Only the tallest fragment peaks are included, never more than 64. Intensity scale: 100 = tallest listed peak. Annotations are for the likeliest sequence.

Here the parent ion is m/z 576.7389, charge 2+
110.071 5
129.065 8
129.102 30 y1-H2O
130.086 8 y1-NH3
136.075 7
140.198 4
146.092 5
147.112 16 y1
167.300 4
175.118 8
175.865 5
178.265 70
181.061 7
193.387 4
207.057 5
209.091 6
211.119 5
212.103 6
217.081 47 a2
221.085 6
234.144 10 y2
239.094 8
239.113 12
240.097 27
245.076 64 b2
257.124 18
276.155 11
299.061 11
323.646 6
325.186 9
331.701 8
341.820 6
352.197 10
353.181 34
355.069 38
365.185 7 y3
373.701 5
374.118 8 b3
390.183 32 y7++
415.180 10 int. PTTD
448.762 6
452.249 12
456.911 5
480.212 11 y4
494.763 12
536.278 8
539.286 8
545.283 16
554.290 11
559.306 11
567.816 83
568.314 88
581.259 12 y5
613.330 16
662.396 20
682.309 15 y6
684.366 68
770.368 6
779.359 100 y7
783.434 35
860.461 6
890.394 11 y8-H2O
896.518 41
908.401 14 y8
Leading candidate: DEEPTTDMSK, probability 0.99
Calculated monoisotopic mass: 1151.4652 Da | Error: -1.7 ppm | Share of listed intensity explained: 33% | Cleavages seen: 8 of 9 | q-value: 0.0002 | Neutral mass: 1151.463 Da | Order taken from the database: D1-E2
Probably co-isolated: QQLVASHLEK [z=2] - b2 257.124, y2 276.155, y5 613.330, y6 684.366, y7 783.434, y8 896.518

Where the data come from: Experimental condition: organism: Papio (baboon). The digesting enzyme was trypsin. Note that the data were acquired on Orbitrap Fusion Lumos with HCD fragmentation.